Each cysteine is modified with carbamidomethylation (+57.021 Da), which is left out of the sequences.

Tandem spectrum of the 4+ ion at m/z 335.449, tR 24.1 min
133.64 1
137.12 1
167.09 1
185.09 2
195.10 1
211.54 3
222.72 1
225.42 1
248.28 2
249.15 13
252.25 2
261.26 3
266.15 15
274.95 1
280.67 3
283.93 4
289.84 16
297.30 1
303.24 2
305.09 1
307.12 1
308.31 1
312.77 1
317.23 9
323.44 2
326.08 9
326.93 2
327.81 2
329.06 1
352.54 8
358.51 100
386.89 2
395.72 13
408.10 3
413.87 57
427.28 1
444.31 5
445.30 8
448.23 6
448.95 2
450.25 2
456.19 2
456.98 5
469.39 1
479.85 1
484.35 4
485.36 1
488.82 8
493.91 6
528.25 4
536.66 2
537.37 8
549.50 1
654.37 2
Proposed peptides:
1. VR[Label:13C(6)15N(4)]PSVK[Label:13C(6)15N(2)]PICEK[Label:13C(6)15N(2)] [confident]
Modified residues: a heavy SILAC label on R2, a heavy SILAC label on K6 and a heavy SILAC label on K11 | Share of listed intensity explained: 67% | Backbone bonds with an ion: 6 of 10 | Source protein: Large ribosomal subunit protein bL36 (rpmJ, A6QJ69) | Protein's organism: Staphylococcus aureus | Neutral mass: 1337.767 Da
Fragment annotation: [(444.31, "y3"), (654.37, "y5"), (327.81, "y5++"), (445.30, "y7++"), (488.82, "y8++"), (537.37, "y9++"), (358.51, "y9+++"), (413.87, "y10+++"), (450.25, "b4"), (448.23, "b8++"), (249.15, "b2-NH3"), (266.15, "b2 or y2-H2O"), (395.72, "y6++ or b10+++")]

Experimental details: The sample was prepared from Staphylococcus aureus subsp. aureus str. Newman. Cleavage enzyme: trypsin. Fragmentation by CID. Fragments were measured at unit resolution, so match them within 0.5 m/z.